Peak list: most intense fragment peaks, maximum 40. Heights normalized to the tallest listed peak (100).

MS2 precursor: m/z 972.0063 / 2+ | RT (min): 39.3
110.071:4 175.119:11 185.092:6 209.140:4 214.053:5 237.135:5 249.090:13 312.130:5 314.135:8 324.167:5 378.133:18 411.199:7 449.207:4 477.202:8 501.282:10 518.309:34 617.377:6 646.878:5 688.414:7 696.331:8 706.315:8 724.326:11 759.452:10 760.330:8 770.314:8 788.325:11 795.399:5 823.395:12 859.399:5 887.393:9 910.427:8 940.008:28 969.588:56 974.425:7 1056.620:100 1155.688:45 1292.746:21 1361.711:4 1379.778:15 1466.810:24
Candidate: TM(+15.99)EVSSHVSPIAAVPFVR, confident
Modifications: oxidation on M2
Monoisotopic mass: 1941.9982 Da
Matched intensity: 95%
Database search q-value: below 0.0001
Organism: Prevotella intermedia
Order not fixed by the main ion series: T1-M2, P10-I11, P15-V17
Assigned peaks:
imm. H	110.071
y1	175.119
b2-CH4SO	185.092
int. HV-CO	209.140
int. HV	237.135
b2	249.090
int. SSH	312.130
b3-CH4SO	314.135
int. SHV	324.167
b3	378.133
int. VSSH	411.199
a4	449.207
b4	477.202
y4-NH3	501.282
y4	518.309
y5	617.377
y12^2+	646.878
y6	688.414
b7-CH4SO	724.326
y7	759.452
a7	760.330
b7-H2O	770.314
b7	788.325
b8-CH4SO	823.395
a8	859.399
b8	887.393
b9-CH4SO	910.427
precursor-CH4SO^2+	940.008
y9	969.588
b9	974.425
y10	1056.620
y11	1155.688
y12	1292.746
b14-CH4SO	1361.711
y13	1379.778
y14	1466.810

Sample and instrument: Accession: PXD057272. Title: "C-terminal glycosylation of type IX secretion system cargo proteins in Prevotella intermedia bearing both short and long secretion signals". Sampled organism(s): Prevotella intermedia ATCC 25611 = DSM 20706. The sample: strain: ATCC 25611; medium: brain-heart infusion and tryptic soy broth with hemin, vitamin K and cysteine; time: 24 h growth. Cleaved with trypsin. Tandem mass spectra were obtained on Orbitrap Fusion Lumos.